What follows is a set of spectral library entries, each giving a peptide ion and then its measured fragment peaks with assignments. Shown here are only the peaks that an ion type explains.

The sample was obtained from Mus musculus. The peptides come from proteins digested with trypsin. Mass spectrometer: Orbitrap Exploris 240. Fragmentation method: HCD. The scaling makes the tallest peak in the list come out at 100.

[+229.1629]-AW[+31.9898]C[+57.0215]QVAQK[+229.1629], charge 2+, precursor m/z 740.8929
[230.167] 100 "tag ion"
[273.208] 29 "a1"
[289.092] 10 "int. C[+57.0215]Q"
[301.202] 44 "b1"
[376.270] 38 "y1"
[388.159] 8 "int. C[+57.0215]QV"
[487.298] 6 "y2-NH3"
[501.259] 9 "b2-H2O"
[504.327] 27 "y2"
[519.269] 42 "b2"
[575.363] 60 "y3"
[651.303] 7 "a3"
[674.428] 27 "y4"
[679.296] 23 "b3"
[731.884] 8 "prec-H2O(2+)"
[732.379] 9 "prec-NH3(2+)"
[779.358] 22 "a4"
[802.485] 13 "y5"
[807.352] 53 "b4"
[878.424] 14 "a5"
[906.419] 36 "b5"
[962.513] 39 "y6"
[977.456] 26 "b6"
[1105.512] 17 "b7"
[1180.578] 10 "y7"
Estimated probability: 90%